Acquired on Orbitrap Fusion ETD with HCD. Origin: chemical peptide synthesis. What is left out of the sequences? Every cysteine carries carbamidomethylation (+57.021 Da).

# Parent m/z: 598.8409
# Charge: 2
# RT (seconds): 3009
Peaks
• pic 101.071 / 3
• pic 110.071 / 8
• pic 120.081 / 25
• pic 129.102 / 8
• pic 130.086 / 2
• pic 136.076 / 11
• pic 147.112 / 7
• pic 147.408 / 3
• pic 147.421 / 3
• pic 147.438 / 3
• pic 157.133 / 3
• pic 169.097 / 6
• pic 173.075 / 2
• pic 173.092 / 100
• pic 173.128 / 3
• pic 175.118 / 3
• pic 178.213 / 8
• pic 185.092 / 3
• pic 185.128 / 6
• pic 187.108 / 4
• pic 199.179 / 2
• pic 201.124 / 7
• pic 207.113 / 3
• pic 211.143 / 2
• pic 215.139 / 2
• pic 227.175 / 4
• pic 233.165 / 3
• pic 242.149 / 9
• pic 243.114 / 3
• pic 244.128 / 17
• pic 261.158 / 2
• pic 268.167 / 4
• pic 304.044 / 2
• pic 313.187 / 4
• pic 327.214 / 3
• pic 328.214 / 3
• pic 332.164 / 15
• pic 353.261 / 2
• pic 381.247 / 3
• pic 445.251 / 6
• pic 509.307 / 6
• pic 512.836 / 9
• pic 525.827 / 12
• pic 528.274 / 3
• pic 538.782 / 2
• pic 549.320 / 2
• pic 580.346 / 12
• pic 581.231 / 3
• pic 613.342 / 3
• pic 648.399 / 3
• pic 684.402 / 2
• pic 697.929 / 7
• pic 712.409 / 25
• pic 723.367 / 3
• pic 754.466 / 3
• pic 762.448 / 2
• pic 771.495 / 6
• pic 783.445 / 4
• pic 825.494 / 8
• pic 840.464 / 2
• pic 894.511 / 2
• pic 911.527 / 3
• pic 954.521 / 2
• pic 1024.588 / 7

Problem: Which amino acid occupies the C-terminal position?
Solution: The residue is glycine (G).

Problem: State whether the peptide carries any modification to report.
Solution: Yes, modified as follows: oxidation on M3.

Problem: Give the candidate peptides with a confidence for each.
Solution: ALM(+15.99)LPAVLQAPG
Est. probability: 0.99
Not ruled out: none in contention

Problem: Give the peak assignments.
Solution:
  173.092 y2
  244.128 y3
  185.128 b2
  332.164 b3
  445.251 b4
  613.342 b6
  712.409 b7
  825.494 b8
  1024.588 b10
  268.167 b3-CH4SO
  381.247 b4-CH4SO
  157.133 a2
  169.097 internal PA
  211.143 internal LP
  242.149 internal LQ
  313.187 internal LQA
  509.307 internal PAVLQ
  580.346 internal PAVLQA
  101.071 immonium Q

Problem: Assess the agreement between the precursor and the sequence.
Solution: The error is +3.1 ppm, given a calculated m/z of 598.8390.